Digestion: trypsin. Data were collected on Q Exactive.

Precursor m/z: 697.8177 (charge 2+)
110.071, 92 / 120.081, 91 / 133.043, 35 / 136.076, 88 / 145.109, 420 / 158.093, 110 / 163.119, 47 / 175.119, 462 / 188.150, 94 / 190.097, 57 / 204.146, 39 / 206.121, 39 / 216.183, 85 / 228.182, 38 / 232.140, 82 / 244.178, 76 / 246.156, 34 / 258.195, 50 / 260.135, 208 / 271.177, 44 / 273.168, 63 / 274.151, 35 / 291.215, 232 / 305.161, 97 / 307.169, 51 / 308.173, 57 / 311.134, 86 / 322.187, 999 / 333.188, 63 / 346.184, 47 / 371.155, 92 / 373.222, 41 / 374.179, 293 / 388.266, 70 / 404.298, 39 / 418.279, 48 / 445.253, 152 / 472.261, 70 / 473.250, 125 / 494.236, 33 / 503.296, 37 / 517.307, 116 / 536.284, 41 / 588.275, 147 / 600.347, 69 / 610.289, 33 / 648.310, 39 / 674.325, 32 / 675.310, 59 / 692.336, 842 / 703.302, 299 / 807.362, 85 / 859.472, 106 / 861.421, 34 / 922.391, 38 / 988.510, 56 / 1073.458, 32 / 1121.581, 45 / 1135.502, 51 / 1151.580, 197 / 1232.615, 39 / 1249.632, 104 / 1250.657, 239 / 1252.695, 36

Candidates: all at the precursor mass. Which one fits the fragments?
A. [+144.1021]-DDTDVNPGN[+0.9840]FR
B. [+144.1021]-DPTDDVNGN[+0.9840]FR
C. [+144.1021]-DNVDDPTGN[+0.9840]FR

The answer is C.

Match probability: 0.99
Ions assigned: 322.187 y2 | 692.336 y6 | 175.119 y1 | 145.109 whole tag | 703.302 b5 | 374.179 b2 | 260.135 b1 | 445.253 a3 | 588.275 b4 | 473.250 b3 | 158.093 y1-NH3 | 305.161 y2-NH3 | 371.155 internal DPTG | 120.081 Imm-F | 807.362 y7 | 232.140 a1 | 675.310 y6-NH3 | 1135.502 y10 | 346.184 a2 | 922.391 y8 | 494.236 y4 | 674.325 y6-H2O | 1073.458 b9